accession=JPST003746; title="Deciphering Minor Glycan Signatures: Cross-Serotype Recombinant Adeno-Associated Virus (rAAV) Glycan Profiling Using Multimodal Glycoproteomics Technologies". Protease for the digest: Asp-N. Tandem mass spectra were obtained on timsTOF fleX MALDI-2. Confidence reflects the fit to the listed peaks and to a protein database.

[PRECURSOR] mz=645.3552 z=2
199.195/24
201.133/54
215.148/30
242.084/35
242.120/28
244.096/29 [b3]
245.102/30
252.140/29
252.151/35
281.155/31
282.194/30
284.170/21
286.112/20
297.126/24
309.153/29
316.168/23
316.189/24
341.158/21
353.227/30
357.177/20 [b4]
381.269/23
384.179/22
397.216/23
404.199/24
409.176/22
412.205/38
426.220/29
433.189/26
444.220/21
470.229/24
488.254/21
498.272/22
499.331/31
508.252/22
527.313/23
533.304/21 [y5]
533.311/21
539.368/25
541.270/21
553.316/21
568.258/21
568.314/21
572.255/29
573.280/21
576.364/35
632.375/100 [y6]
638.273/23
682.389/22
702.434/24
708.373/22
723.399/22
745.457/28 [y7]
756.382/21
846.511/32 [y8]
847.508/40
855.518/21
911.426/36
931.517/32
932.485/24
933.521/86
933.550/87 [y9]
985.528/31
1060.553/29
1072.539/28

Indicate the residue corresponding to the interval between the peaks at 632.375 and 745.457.
Observed 113.082, residue mass 113.084, matched to leucine or isoleucine (L/I).

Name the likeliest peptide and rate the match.
  DGAISTIVLRGST (prob. 99%)